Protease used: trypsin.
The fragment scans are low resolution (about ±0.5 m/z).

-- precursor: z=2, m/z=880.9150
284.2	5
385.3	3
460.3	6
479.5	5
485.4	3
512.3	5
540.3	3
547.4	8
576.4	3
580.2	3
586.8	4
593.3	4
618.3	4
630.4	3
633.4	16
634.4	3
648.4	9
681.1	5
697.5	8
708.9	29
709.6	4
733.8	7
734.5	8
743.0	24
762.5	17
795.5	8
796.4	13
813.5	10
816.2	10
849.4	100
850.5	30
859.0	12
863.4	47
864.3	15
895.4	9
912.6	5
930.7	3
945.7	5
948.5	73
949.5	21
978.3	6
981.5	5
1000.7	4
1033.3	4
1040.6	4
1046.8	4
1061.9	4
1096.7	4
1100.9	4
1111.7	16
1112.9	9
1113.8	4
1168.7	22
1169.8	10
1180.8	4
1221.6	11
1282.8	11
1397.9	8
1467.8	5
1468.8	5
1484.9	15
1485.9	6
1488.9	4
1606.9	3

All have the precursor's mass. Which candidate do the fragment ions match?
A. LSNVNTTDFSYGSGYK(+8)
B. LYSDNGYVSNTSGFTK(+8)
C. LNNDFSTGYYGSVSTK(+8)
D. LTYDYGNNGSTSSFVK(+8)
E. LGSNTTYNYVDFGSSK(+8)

Answer B: LYSDNGYVSNTSGFTK(+8).

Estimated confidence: 99%
Fragment matches: y3-H2O = 385.3 | y4 = 460.3 | b4 = 479.5 | y5 = 547.4 | b5-NH3 = 576.4 | b5 = 593.3 | y6-H2O = 630.4 | b6-NH3 = 633.4 | b6-NH3 13C = 634.4 | y6 = 648.4 | y14^2 = 743.0 | y7 = 762.5 | b7-H2O = 795.5 | b7-NH3 = 796.4 | b7 = 813.5 | y8 = 849.4 | y8 13C = 850.5 | b8-NH3 = 895.4 | b8 = 912.6 | y9-H2O = 930.7 | y9 = 948.5 | y9 13C = 949.5 | b9-H2O = 981.5 | b10-NH3 = 1096.7 | y10 = 1111.7 | y10 13C = 1112.9 | y11 = 1168.7 | y11 13C = 1169.8 | y12 = 1282.8 | y14-NH3 = 1467.8 | y14-NH3 13C = 1468.8 | y14 = 1484.9 | y14 13C = 1485.9 | b15 = 1606.9